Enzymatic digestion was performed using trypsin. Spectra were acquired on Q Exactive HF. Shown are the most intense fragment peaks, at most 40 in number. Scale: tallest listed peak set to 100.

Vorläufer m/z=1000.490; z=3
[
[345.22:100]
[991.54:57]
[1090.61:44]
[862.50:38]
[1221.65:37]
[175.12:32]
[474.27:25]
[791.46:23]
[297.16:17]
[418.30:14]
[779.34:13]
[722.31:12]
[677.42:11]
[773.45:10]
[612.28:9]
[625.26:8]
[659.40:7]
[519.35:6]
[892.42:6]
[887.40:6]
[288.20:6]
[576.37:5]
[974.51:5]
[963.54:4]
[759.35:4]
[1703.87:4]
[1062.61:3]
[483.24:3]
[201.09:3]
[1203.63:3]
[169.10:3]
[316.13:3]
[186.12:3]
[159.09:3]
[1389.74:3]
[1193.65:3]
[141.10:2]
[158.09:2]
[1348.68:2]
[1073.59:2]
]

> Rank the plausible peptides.
[TMTpro]-ITGTNAEVMPAQWEFQIGPC[Trioxidation]EGIR
Confidence: 0.90

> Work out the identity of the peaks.
141.10 is internal PA-CO | 158.09 is y1-NH3 | 159.09 is Imm-W | 169.10 is internal PA | 175.12 is y1 | 201.09 is internal AE | 288.20 is y2 | 297.16 is internal PAQ | 316.13 is internal WE | 345.22 is y3 | 418.30 is b1 | 474.27 is y4 | 483.24 is internal PAQW | 519.35 is b2 | 576.37 is b3 | 612.28 is internal PAQWE | 625.26 is y5 | 659.40 is b4-H2O | 677.42 is b4 | 722.31 is y6 | 759.35 is internal PAQWEF | 773.45 is b5-H2O | 779.34 is y7 | 791.46 is b5 | 862.50 is b6 | 892.42 is y8 | 963.54 is a7 | 974.51 is b7-NH3 | 991.54 is b7 | 1062.61 is a8 | 1073.59 is b8-NH3 | 1090.61 is b8 | 1193.65 is a9 | 1203.63 is b9-H2O | 1221.65 is b9 | 1389.74 is b11 | 1703.87 is b13

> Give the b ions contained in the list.
b1, b2, b3, b4, b5, b6, b7, b8, b9, b11 and b13.

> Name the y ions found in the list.
y1, y2, y3, y4, y5, y6, y7 and y8.

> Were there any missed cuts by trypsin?
It has none.

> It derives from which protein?
Glutamine synthetase (Glul, P09606), residues 190 to 213.